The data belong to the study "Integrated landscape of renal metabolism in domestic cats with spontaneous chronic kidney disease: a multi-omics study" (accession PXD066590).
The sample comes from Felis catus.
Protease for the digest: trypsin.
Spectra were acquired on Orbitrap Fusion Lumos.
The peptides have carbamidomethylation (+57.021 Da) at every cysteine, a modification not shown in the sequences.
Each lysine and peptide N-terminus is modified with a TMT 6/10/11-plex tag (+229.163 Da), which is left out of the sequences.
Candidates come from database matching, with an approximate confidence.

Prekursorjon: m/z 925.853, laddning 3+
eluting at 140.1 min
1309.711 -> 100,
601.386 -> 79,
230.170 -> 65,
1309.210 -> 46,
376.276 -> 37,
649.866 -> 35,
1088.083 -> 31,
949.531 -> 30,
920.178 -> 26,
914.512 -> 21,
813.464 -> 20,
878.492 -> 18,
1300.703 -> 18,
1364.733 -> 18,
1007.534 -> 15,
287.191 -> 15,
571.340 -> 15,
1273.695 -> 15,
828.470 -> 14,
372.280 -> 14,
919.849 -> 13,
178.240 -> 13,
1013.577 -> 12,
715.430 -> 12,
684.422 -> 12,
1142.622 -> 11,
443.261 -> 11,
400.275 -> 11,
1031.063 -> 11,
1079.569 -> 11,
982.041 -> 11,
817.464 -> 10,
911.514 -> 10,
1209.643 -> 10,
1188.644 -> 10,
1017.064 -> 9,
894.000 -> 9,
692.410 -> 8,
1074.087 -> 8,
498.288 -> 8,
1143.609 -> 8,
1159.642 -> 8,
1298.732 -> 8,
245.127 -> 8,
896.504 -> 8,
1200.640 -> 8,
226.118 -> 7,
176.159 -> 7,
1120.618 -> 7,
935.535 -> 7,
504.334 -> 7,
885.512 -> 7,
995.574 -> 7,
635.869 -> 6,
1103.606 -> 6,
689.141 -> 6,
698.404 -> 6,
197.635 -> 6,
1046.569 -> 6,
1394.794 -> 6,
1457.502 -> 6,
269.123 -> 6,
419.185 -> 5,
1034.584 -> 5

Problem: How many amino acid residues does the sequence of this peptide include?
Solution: 20 amino acid residues.

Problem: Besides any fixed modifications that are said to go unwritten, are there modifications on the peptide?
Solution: None.

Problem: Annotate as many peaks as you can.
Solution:
* 376.276 = y1 +K
* 504.334 = y2 +Q
* 601.386 = y3 +P
* 715.430 = y4 +N
* 878.492 = y5 +Y
* 1007.534 = y6 +E
* 1120.618 = y7 +I
* 1364.733 = y9 +PF
* 817.464 = y11++ +RI
* 982.041 = y14++ +TVE
* 1046.569 = y15++ +E
* 1188.644 = y18++ +GNL
* 287.191 = b1 +G
* 400.275 = b2 +I
* 571.340 = b4 +GN
* 684.422 = b5 +L
* 813.464 = b6 +E
* 914.512 = b7 +T
* 1013.577 = b8 +V
* 1142.622 = b9 +E
* 1298.732 = b10 +R
* 649.866 = b10++
* 828.470 = b13++ +IPF
* 949.531 = b15++ +IE
* 1031.063 = b16++ +Y
* 1088.083 = b17++ +N
* 1200.640 = b19++ +PQ
* 698.404 = y4-NH3
* 896.504 = b7-H2O
* 995.574 = b8-H2O
* 1394.794 = b11-NH3
* 1079.569 = b17-NH3++
* 372.280 = a2
* 919.849 = parent-H2O+++
* 920.178 = parent-NH3+++
* 226.118 = internal-PQ
* 245.127 = internal-PF
* 230.170 = whole tag

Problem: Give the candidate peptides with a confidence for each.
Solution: {"GIGNLETVERIPFIEYNPQK": "99%"}

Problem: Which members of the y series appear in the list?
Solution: y1, y2, y3, y4, y5, y6, y7, y9, y11, y14, y15 and y18.